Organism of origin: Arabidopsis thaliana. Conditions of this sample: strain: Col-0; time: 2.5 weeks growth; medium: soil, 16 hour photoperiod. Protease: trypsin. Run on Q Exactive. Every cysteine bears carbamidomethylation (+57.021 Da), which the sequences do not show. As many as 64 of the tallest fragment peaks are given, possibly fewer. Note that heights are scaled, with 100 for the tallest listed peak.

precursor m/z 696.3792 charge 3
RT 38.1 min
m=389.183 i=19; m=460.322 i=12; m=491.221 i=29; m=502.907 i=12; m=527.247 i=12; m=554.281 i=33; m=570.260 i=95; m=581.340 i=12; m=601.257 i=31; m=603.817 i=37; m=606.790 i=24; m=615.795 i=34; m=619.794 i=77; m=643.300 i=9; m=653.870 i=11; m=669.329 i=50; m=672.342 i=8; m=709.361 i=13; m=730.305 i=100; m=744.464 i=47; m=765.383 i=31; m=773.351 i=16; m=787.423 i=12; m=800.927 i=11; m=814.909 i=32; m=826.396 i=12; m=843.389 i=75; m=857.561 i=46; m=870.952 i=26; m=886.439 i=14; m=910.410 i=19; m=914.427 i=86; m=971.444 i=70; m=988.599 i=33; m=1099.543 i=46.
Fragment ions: y4 460.322, y7 +GQV 744.464, y8 +L 857.561, y9 +M 988.599, b5 601.257, b6 +E 730.305, b7 +I 843.389, b8 +A 914.427, b9 +G 971.444, b10 +K 1099.543, b11++ +M 615.795, b12++ +L 672.342, b16++ 870.952, b11-H2O++ 606.790
Proposed peptide: RDEAEEIAGKMLGQVLVTK (almost certain)
PTMs: none
Elemental formula: C89H155N25O30S
Explained intensity: 53%
Cleavages seen: 10 of 18
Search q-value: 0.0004